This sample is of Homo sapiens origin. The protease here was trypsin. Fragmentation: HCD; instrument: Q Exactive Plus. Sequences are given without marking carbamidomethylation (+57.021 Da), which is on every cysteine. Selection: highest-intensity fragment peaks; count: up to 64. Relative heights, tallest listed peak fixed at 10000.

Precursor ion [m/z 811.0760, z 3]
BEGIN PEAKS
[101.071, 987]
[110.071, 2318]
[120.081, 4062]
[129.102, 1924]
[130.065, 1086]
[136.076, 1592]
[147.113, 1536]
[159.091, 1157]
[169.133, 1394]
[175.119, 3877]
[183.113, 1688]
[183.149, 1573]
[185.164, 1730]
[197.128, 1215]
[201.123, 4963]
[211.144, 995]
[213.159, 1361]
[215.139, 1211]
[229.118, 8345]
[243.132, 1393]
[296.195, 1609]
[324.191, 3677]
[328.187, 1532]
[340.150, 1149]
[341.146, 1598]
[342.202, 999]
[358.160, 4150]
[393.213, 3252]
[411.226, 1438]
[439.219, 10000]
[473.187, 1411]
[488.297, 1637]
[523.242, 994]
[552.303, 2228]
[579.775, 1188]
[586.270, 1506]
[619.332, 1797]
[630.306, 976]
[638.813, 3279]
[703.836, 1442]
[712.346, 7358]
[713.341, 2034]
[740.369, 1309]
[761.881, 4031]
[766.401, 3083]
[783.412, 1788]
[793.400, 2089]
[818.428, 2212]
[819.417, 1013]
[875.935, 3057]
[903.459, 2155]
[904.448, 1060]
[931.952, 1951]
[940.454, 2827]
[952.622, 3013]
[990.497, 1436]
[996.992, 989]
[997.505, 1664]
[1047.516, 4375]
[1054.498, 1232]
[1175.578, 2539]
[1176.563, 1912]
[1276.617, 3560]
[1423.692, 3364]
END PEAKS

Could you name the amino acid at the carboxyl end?
The residue is arginine (R).

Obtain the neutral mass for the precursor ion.
That works out to 2430.206 Da: (m/z − 1.00728) × 3.

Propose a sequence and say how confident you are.
(-17.03)-QVLDLEDLVFTQGSHFMANKR
Match confidence: 0.99

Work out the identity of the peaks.
b4+ at 439.22, internal LD at 229.12, y12++ at 712.35, internal LD-CO at 201.12, y9+ at 1047.52, internal DLE at 358.16, imm. F at 120.08, y13++ at 761.88, y1+ at 175.12, b3+ at 324.19, y11+ at 1276.62, y12+ at 1423.69, y11++ at 638.81, y6+ at 766.40, y15++ at 875.94, y16++ at 940.45, y10+ at 1175.58, imm. H at 110.07, b5+ at 552.30, y14++ at 818.43, y7+ at 903.46, y16-NH3++ at 931.95, y5+ at 619.33, internal VL-CO at 185.16, a2+ at 183.11, y4+ at 488.30, a3+ at 296.20, internal VLD at 328.19, y12-NH3++ at 703.84, a4+ at 411.23, y8+ at 990.50, internal DLED at 473.19, internal LE at 243.13, internal VL at 213.16, y18++ at 1054.50, internal LE-CO at 215.14, y10-NH3++ at 579.78, internal DLE-H2O at 340.15, internal LDL at 342.20, y17++ at 996.99, imm. Q at 101.07, y11-NH3++ at 630.31

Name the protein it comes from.
U5 small nuclear ribonucleoprotein 200 kDa helicase (SNRNP200, O75643), residues 407 to 427.

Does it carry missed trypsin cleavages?
1, C-terminal to K20.

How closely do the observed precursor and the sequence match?
The error is +2.5 ppm relative to the theoretical m/z of 811.0740.

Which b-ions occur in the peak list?
b3, b4 and b5.